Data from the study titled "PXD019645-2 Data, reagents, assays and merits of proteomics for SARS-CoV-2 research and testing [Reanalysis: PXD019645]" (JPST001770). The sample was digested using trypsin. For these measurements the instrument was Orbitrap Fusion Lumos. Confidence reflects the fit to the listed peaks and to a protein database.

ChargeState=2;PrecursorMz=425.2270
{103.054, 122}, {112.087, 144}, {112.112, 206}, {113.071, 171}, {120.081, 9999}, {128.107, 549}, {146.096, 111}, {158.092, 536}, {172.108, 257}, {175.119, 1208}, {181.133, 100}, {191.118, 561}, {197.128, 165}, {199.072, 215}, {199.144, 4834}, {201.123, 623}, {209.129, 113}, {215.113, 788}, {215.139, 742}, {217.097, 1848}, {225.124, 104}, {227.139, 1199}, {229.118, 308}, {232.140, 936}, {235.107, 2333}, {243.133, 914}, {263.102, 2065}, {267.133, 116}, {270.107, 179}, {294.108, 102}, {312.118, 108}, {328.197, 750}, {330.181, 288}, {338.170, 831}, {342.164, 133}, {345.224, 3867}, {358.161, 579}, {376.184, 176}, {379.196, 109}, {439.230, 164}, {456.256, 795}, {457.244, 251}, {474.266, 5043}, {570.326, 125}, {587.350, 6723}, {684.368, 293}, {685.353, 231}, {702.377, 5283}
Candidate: FDIEIGR (0.80); alternatively FDIELGR (0.20)
I/L variants: identical fragment masses.
Neutral mass: 848.439 Da
Peak identities for the first candidate: 175.119 y1 +R | 232.140 y2 +G | 345.224 y3 +I | 474.266 y4 +E | 587.350 y5 +I | 702.377 y6 +D | 263.102 b2 +FD | 376.184 b3 +I | 158.092 y1-NH3 | 215.113 y2-NH3 | 328.197 y3-NH3 | 456.256 y4-H2O | 457.244 y4-NH3 | 570.326 y5-NH3 | 684.368 y6-H2O | 685.353 y6-NH3 | 235.107 a2 | 201.123 internal DI-CO | 215.139 internal IE-CO | 225.124 internal IE-H2O | 229.118 internal DI | 243.133 internal IE | 358.161 internal DIE | 112.087 Imm-R-NH3 | 120.081 Imm-F